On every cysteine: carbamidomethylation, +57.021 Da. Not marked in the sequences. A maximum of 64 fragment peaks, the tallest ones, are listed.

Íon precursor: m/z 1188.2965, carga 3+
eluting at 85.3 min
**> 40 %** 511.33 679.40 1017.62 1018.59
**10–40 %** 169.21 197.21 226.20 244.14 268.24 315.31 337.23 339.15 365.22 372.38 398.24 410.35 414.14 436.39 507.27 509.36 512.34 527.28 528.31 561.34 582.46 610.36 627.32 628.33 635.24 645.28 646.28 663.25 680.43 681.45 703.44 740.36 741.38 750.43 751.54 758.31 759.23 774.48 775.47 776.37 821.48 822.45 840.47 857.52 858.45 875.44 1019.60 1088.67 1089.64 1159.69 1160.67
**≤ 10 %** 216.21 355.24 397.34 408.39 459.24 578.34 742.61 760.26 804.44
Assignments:
- y(11), 1017.62
- y(7), 679.40
- y(11)+i, 1018.59
- y(5), 511.33
- y(2), 244.14
- y(8), 750.43
- y(7)+i, 680.43
- y(12), 1088.67
- y(3), 315.31
- y(9), 821.48
- y(12)+i, 1089.64
- y(13), 1159.69
- y(5)+i, 512.34
- b(8), 776.37
- y(8)+i, 751.54
- b(7)-18, 645.28
- b(9)-17, 858.45
- b(7), 663.25
- y(11)^2, 509.36
- b(9), 875.44
- y(13)+i, 1160.67
- y(2)-18, 226.20
- y(4), 414.14
- y(6), 582.46
- y(9)-17, 804.44
- b(2), 216.21
Ranked matches: {"TNSSSSVLVGPLFGSSGTGPVTVGNTAAPVAAPAPVAPK": "90%"}
Modified residues: none
Chemical formula: C157H256N42O52
Mass error: -0.1 ppm
Explained intensity: 57%
Bonds covered: 15 of 38
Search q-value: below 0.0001
Observed mass: 3561.868 Da
Order not shown by the fragments: T1-N2, S3-V7, G10-T26, P29-V30, P38-K39

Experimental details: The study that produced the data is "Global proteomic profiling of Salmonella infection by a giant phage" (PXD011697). Sample organism: Salmonella phage SPN3US. Sample conditions: material: cells; medium: M9CA medium with glucose. Protease: trypsin. Run on Orbitrap Fusion Lumos. Expect fragment mass errors of up to 0.5 m/z.